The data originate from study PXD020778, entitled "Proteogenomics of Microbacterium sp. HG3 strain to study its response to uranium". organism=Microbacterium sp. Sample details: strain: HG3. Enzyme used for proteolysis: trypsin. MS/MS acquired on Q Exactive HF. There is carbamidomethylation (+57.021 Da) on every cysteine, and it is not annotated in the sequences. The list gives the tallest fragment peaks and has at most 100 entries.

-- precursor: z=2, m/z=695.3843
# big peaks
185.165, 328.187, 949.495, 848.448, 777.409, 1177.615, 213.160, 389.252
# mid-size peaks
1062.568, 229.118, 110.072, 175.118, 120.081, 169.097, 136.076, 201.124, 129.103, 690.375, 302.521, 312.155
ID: VLDLTASSVDLTR (99%)
Modifications: none
Calculated mass: 1388.7511 Da
Precursor error: +2.1 ppm
Matched intensity: 89%
Cleavages seen: 8 of 12
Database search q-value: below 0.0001
Stretches of unproven order: V1-L2, S8-D10, L11-T12
Assigned peaks: y1 at 175.118; a2 at 185.165; int(LD-CO) at 201.124; b2 at 213.160; int(LD) at 229.118; b3 at 328.187; y3 at 389.252; y6 at 690.375; y7 at 777.409; y8 at 848.448; y9 at 949.495; y10 at 1062.568; y11 at 1177.615